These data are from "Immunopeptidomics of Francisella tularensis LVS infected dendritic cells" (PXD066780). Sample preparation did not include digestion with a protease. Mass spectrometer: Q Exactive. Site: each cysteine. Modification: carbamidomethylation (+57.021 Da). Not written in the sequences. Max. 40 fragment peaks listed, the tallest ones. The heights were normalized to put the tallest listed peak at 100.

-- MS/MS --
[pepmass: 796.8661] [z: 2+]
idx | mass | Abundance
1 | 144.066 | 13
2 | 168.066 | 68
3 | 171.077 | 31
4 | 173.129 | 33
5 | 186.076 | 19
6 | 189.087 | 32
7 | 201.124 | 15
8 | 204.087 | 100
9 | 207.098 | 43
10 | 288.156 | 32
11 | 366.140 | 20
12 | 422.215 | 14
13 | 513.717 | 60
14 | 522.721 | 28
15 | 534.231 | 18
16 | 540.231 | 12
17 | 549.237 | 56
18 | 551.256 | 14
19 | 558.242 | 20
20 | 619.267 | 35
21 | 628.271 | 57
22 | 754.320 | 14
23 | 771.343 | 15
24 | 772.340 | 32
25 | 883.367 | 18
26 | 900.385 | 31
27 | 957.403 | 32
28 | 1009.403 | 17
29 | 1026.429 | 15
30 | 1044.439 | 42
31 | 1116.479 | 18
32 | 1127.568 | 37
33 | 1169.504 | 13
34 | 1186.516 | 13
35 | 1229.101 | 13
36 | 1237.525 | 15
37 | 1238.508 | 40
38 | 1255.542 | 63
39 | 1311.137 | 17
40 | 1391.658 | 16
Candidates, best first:
* QGHVEGYEGSAASIST (confident)
Molecular formula: C66H101N19O27
Precursor error: +3.9 ppm
Matched intensity: 56%
Backbone bonds with an ion: 9 of 15
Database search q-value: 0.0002
Protein: Disintegrin and metalloproteinase domain-containing protein 8 (Adam8, Q05910)
Residues: 106-121
Residues whose order the peaks leave open: Q1-V4, G6-Y7, S13-I14, S15-T16
Assigned peaks: y2 +ST 207.098, b4 422.215, b5 +E 551.256, b7 +GY 771.343, b8 +E 900.385, b9 +G 957.403, b10 +S 1044.439, b10++ 522.721, b11++ +A 558.242, b12 +A 1186.516, y2-H2O 189.087, b5-NH3 534.231, b7-NH3 754.320, b8-NH3 883.367, b10-H2O 1026.429, b10-H2O++ 513.717, b11-H2O++ 549.237, b13-H2O 1255.542, b13-H2O++ 628.271, int. SI-CO 173.129, int. SI 201.124, int. SIS 288.156